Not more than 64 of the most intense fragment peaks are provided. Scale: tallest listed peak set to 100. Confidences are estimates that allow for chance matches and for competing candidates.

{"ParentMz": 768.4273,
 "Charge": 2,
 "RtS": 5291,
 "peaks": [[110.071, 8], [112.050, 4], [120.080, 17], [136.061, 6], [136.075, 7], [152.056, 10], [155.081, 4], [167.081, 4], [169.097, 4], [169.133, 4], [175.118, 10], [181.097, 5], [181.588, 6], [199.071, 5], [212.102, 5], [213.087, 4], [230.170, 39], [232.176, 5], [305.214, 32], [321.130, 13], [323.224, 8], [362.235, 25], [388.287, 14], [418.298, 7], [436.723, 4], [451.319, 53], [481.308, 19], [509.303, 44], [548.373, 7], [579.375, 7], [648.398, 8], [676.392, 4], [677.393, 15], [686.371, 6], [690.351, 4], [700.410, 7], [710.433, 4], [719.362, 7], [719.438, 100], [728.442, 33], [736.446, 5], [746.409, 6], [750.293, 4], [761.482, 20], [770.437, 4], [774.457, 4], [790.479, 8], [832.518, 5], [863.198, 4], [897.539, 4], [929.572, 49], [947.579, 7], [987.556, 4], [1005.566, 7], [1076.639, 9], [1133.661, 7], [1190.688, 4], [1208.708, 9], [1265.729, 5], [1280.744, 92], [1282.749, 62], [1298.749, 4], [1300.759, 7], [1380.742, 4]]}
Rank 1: [+304.2071]-GFPALS[+79.9663]QK[+304.2071] (prob. 0.99)
Monoisotopic mass: 1534.8406 Da
Error: -0.3 ppm
Bond coverage: 6 of 7
Residues whose order the peaks leave open: P3-A4
Fragment annotation: immonium F at 120.08; PA internal at 169.10; tag ion at 305.21; b1 at 362.24; y1 at 451.32; a2 at 481.31; b2 at 509.30; y2 at 579.38; y3-H3PO4 at 648.40; b4 at 677.39; precursor-H3PO4 2+ at 719.44; y4-H3PO4 at 761.48; b5 at 790.48; y5-H3PO4 at 832.52; y6-H3PO4 at 929.57; b7-H3PO4 at 987.56; y7-H3PO4 at 1076.64

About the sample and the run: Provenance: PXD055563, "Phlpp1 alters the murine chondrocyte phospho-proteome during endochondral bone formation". The biological material was derived from Mus musculus. Recorded for this sample: material: chondrocytes; extract: phosphopeptide enriched (Fe-NTA); fraction: 08. Enzymatic digestion was performed using trypsin. Tandem mass spectra were obtained on Orbitrap Fusion Lumos.